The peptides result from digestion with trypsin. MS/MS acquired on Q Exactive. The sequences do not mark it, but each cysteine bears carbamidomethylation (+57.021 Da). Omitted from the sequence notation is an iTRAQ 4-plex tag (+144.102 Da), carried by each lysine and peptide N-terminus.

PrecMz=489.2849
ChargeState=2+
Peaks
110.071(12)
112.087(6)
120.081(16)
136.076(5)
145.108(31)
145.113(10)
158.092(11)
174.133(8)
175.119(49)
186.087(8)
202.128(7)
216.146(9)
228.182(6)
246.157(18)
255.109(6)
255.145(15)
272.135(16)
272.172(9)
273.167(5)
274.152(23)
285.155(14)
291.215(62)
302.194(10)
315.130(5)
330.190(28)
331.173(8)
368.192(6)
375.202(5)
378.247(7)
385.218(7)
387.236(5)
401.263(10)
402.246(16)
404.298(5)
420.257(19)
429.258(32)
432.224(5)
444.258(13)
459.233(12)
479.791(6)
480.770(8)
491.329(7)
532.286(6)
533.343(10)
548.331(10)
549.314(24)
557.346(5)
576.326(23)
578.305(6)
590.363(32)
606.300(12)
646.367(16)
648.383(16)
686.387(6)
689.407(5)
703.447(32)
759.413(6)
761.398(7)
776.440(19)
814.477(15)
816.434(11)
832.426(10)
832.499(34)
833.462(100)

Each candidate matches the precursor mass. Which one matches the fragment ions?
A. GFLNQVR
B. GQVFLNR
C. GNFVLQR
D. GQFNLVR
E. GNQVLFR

B, i.e. GQVFLNR. Matched b and y ions: 5 for A, 10 for B, 3 for C, 5 for D and 3 for E.

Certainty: 99%
Peak labels: Imm-R-NH3 112.087, Imm-F 120.081, whole tag 145.108, y1-NH3+ 158.092, a1+ 174.133, y1+ 175.119, b1+ 202.128, y2-NH3+ 272.135, a2+ 302.194, b2+ 330.190, int. QVF 375.202, y3-NH3+ 385.218, a3+ 401.263, y3+ 402.246, b3+ 429.258, parent-NH3++ 480.770, y4-NH3+ 532.286, a4+ 548.331, y4+ 549.314, b4+ 576.326, y5+ 648.383, b5+ 689.407, y6-NH3+ 759.413, y6+ 776.440